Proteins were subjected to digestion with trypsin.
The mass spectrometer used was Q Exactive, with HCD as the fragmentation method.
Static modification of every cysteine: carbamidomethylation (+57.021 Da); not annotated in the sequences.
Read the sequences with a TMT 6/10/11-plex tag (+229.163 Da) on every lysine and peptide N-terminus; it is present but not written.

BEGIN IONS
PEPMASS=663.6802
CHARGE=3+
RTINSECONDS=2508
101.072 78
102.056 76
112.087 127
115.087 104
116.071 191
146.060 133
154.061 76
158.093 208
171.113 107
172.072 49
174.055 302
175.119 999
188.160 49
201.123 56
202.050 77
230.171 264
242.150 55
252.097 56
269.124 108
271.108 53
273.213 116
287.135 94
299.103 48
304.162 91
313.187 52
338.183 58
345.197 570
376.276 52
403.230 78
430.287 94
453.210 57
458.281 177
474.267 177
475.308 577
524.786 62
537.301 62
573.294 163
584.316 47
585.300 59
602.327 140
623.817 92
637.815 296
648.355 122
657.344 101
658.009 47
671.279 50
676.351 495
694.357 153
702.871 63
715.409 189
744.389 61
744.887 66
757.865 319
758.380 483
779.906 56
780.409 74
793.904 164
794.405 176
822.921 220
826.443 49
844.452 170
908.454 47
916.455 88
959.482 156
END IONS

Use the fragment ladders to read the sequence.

Precursor at m/z 663.6802 and 3+, hence neutral mass 1988.019 Da.

y ions in order from the C-terminus, measured from water plus a proton (19.018):
y1 175.119: +156.101 = R
y2 304.162: +129.043 = E
y3 403.230: +99.068 = V
y4 474.267: +71.037 = A
y5 602.327: +128.060 = Q
y6 715.409: +113.082 = L/I
y7 844.452: +129.043 = E
y8 959.482: +115.030 = D
Intact peptide (MH+) less the final y ion: 1029.54 = a gap (residues unknown)

b series, read from the N-terminus, starting from a proton (1.007):
b1 345.197: +344.190 = D with the terminal +229.16
b2 458.281: +113.084 = L/I
b? 676.351: +218.070 = possibly A + M(+15.99), or M + S (order not shown)

The complement of y 959.482 lies 354.20 from b 676.351: a gap (residues unknown)

What the steps support is DL[218.070 Da][354.20 Da]DELQAVER; they leave the rest open. L = Leu or Ile.

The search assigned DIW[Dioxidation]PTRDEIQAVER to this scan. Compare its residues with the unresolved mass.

218.070 = W[Dioxidation] (calculated 218.069)
354.20 = PTR (calculated 354.202)
Its calculated mass is 1988.017 Da, and the precursor gives 1988.019.

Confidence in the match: 0.90
Peak identities:
immonium Q	101.072
immonium E	102.056
immonium R-NH3	112.087
y1-NH3	158.093
AV internal	171.113
y1	175.119
whole tag	230.171
IQ internal	242.150
y2-NH3	287.135
y2	304.162
IQA internal	313.187
b1	345.197
y3	403.230
a2	430.287
b2	458.281
y4	474.267
b7++	573.294
y5-H2O	584.316
y5-NH3	585.300
y5	602.327
b8++	637.815
a3	648.355
y11++	657.344
precursor-NH3+++	658.009
b3	676.351
b9++	694.357
y6	715.409
y12-NH3++	757.865
b10++	758.380
b11++	793.904
b11++ iso1	794.405
y13++	822.921
y7-H2O	826.443
y7	844.452
y8	959.482